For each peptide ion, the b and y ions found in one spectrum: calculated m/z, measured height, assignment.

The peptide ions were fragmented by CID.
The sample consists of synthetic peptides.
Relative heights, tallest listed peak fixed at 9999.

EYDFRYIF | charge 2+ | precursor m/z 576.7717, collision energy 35
* 166.086 -> 5000 y1;
* 279.170 -> 1999 y2;
* 293.113 -> 1333 b2;
* 299.671 -> 666 y4++;
* 373.205 -> 666 y5++;
* 408.140 -> 666 b3;
* 430.719 -> 1333 y6++;
* 437.690 -> 333 b6++;
* 442.234 -> 2666 y3;
* 494.232 -> 7997 b7++;
* 512.250 -> 1666 y7++;
* 555.209 -> 9999 b4;
* 598.335 -> 3000 y4;
* 711.310 -> 666 b5;
* 745.403 -> 2333 y5;
* 860.430 -> 5000 y6;
* 874.373 -> 1000 b6;
* 987.457 -> 9330 b7

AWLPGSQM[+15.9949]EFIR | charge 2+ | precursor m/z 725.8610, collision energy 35
* 258.124 -> 800 b2;
* 371.208 -> 600 b3;
* 540.761 -> 9999 y9++;
* 597.303 -> 2900 y10++;
* 926.440 -> 100 y7;
* 983.461 -> 200 y8;
* 1080.514 -> 3899 y9;
* 1193.598 -> 200 y10;
* 1276.603 -> 200 b11

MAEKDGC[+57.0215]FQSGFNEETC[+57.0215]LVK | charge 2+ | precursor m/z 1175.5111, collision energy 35
* 332.127 -> 300 b3;
* 359.265 -> 100 y3;
* 460.222 -> 400 b4;
* 519.296 -> 1400 y4;
* 575.249 -> 3100 b5;
* 606.245 -> 300 b11++;
* 620.344 -> 2400 y5;
* 632.271 -> 400 b6;
* 706.330 -> 300 y12++;
* 736.800 -> 700 b13++;
* 749.386 -> 2700 y6;
* 779.864 -> 300 y13++;
* 792.302 -> 2300 b7;
* 801.322 -> 400 b14++;
* 859.879 -> 200 y14++;
* 865.843 -> 900 b15++;
* 878.429 -> 1600 y7;
* 916.367 -> 600 b16++;
* 939.370 -> 2400 b8;
* 945.904 -> 500 y16++;
* 992.472 -> 5297 y8;
* 996.382 -> 800 b17++;
* 1009.951 -> 8300 y17++;
* 1052.924 -> 1000 b18++;
* 1067.428 -> 3999 b9;
* 1074.472 -> 3401 y18++;
* 1102.458 -> 1500 b19++;
* 1109.991 -> 1100 y19++;
* 1139.540 -> 3798 y9;
* 1154.460 -> 3000 b10;
* 1196.562 -> 5097 y10;
* 1211.482 -> 900 b11;
* 1283.594 -> 9999 y11;
* 1358.550 -> 1800 b12;
* 1411.652 -> 2099 y12;
* 1472.593 -> 1999 b13;
* 1558.721 -> 4099 y13;
* 1601.636 -> 2700 b14;
* 1718.751 -> 1100 y14;
* 1730.678 -> 1800 b15;
* 1775.773 -> 6899 y15;
* 1831.726 -> 1400 b16;
* 1890.800 -> 2700 y16;
* 1991.757 -> 400 b17

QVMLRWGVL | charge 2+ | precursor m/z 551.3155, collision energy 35
* 228.134 -> 1111 b2;
* 231.170 -> 666 y2;
* 288.192 -> 222 y3;
* 359.175 -> 444 b3;
* 407.723 -> 222 b6++;
* 436.234 -> 444 b7++;
* 437.752 -> 1333 y7++;
* 472.259 -> 1777 b4;
* 474.271 -> 1777 y4;
* 485.768 -> 9999 b8++;
* 487.286 -> 222 y8++;
* 628.360 -> 666 b5;
* 630.372 -> 2888 y5;
* 743.456 -> 1333 y6;
* 814.439 -> 222 b6;
* 871.461 -> 666 b7;
* 874.497 -> 2888 y7;
* 970.529 -> 666 b8;
* 973.565 -> 444 y8

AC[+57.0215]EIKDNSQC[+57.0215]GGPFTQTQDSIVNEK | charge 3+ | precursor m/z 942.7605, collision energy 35
* 276.155 -> 286 y2;
* 361.118 -> 1428 b3;
* 390.198 -> 3427 y3;
* 416.187 -> 286 b7++;
* 459.703 -> 286 b8++;
* 466.738 -> 286 y8++;
* 474.202 -> 2856 b4;
* 489.267 -> 4855 y4;
* 523.732 -> 1142 b9++;
* 581.291 -> 286 y10++;
* 602.351 -> 1714 y5;
* 603.748 -> 1714 b10++;
* 631.815 -> 1142 y11++;
* 632.258 -> 857 b11++;
* 660.769 -> 1999 b12++;
* 689.383 -> 4855 y6;
* 705.349 -> 286 y12++;
* 709.295 -> 1142 b13++;
* 717.324 -> 1714 b6;
* 753.875 -> 9428 y13++;
* 782.830 -> 2856 b14++;
* 804.410 -> 6572 y7;
* 810.897 -> 5712 y15++;
* 831.367 -> 2571 b7;
* 833.353 -> 3713 b15++;
* 890.912 -> 9999 y16++;
* 897.383 -> 6000 b16++;
* 918.399 -> 3427 b8;
* 932.468 -> 5141 y8;
* 998.457 -> 3142 y18++;
* 1011.936 -> 1714 b18++;
* 1033.516 -> 9999 y9;
* 1046.457 -> 4855 b9;
* 1055.479 -> 1142 y19++;
* 1069.449 -> 3713 b19++;
* 1112.992 -> 4284 y20++;
* 1161.575 -> 8285 y10;
* 1169.507 -> 2856 b21++;
* 1177.040 -> 5429 y21++;
* 1206.488 -> 2856 b10;
* 1219.042 -> 3142 b22++;
* 1233.582 -> 1999 y22++;
* 1262.622 -> 6284 y11;
* 1263.509 -> 4855 b11;
* 1276.063 -> 3999 b23++;
* 1298.103 -> 3999 y23++;
* 1320.531 -> 6284 b12;
* 1340.584 -> 2571 b24++;
* 1409.691 -> 857 y12;
* 1417.583 -> 571 b13;
* 1506.743 -> 1428 y13;
* 1563.765 -> 286 y14;
* 1564.652 -> 1714 b14;
* 1620.786 -> 857 y15;
* 1665.700 -> 571 b15

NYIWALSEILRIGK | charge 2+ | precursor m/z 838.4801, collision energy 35
* 278.114 -> 1219 b2;
* 317.218 -> 1219 y3;
* 391.198 -> 4877 b3;
* 458.285 -> 732 y8++;
* 473.319 -> 4145 y4;
* 514.827 -> 488 y9++;
* 550.345 -> 975 y10++;
* 577.277 -> 2683 b4;
* 586.404 -> 3901 y5;
* 643.385 -> 2195 y11++;
* 648.314 -> 2927 b5;
* 680.375 -> 1463 b11++;
* 699.488 -> 7074 y6;
* 761.398 -> 1708 b6;
* 765.427 -> 732 b13++;
* 781.459 -> 2927 y13++;
* 828.530 -> 9999 y7;
* 848.430 -> 244 b7;
* 915.562 -> 9755 y8;
* 977.473 -> 732 b8;
* 1028.646 -> 7074 y9;
* 1090.557 -> 2195 b9;
* 1099.683 -> 7802 y10;
* 1203.641 -> 732 b10;
* 1285.763 -> 8778 y11;
* 1359.742 -> 2927 b11;
* 1398.847 -> 975 y12;
* 1472.826 -> 2439 b12;
* 1529.848 -> 1708 b13